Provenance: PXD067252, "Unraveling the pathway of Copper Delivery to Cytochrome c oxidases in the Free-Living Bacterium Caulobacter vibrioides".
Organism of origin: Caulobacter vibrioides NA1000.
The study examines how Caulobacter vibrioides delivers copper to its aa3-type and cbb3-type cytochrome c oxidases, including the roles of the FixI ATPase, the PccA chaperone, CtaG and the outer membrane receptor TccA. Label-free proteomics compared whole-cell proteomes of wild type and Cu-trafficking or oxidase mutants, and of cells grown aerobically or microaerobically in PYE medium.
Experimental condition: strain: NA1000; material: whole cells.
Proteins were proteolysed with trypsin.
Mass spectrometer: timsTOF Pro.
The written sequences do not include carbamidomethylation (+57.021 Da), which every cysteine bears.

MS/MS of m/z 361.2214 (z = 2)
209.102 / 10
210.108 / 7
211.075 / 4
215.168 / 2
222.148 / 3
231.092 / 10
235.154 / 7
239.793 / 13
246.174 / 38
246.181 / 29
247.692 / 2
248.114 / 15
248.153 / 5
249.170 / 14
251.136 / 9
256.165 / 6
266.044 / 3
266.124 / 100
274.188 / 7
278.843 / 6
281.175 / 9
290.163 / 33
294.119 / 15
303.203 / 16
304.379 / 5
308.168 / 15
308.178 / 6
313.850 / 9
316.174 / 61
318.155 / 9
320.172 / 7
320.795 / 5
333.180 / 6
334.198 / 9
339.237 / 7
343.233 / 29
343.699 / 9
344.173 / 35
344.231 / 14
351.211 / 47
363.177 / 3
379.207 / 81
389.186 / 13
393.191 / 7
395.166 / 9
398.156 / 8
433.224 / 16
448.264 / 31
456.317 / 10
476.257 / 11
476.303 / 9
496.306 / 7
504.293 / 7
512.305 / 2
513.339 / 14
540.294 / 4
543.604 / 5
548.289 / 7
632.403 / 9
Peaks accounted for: b2 = 209.102, y2 = 246.181, b3-H2O = 248.114, b3 = 266.124, int. HGL = 308.168, y3 = 343.233, a4 = 351.211, b4 = 379.207, a5 = 448.264, y4 = 456.317, b5 = 476.257, y5-NH3 = 496.306, y5 = 513.339
Potential peptides:
#1 AHGLPVK (probable, 90%)
Mods: none; Molecular formula: C33H56N10O8; Precursor mass error: -0.0 ppm; Matched intensity: 45%; Bonds covered: 4 of 6; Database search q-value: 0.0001; Protein match: Imidazolonepropionase (hutI, B8H2S2); Observed mass: 720.428 Da; Order not fixed by the main ion series: A1-H2, V6-K7